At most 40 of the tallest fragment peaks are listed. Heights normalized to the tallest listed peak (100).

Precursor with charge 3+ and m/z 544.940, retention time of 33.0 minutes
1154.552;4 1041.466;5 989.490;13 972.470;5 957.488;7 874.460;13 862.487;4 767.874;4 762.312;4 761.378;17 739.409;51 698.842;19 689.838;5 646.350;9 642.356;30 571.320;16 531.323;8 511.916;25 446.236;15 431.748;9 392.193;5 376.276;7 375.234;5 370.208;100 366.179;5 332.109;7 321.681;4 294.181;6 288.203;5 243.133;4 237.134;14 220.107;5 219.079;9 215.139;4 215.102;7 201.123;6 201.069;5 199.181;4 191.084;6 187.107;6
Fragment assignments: 237.134 -> b2+ | 294.181 -> y2+ | 366.179 -> b3+ | 392.193 -> y6++ | 511.916 -> y12+++ | 689.838 -> y11-H2O++ | 698.842 -> y11++ | 1041.466 -> y8+ | 1154.552 -> y9+
Matches:
1) VHELIEESRDMFK	probable, 90%
Modified residues: none
Monoisotopic mass: 1631.7977 Da
Share of listed intensity explained: 18%
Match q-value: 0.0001
Taxon: Chaetomium thermophilum
Order not fixed by the main ion series: S8-M11, F12-K13
Probable co-eluting peptide: VDLDDGVTVR, 2+, precursor 544.78. Ions: 215.102 -> b2+ | 375.234 -> y3+ | 531.323 -> y5+ | 646.350 -> y6+ | 761.378 -> y7+ | 874.460 -> y8+ | 989.490 -> y9+

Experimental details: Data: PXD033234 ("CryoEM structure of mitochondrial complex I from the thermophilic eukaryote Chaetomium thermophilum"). Sample organism: Thermochaetoides thermophila. Mitochondrial complex I was purified from the thermophilic fungus Chaetomium thermophilum for a cryo-EM structure study. A single proteomic run checks the protein composition of the purified complex. Proteins were subjected to digestion with trypsin. Acquisition: HCD on Orbitrap Fusion Lumos.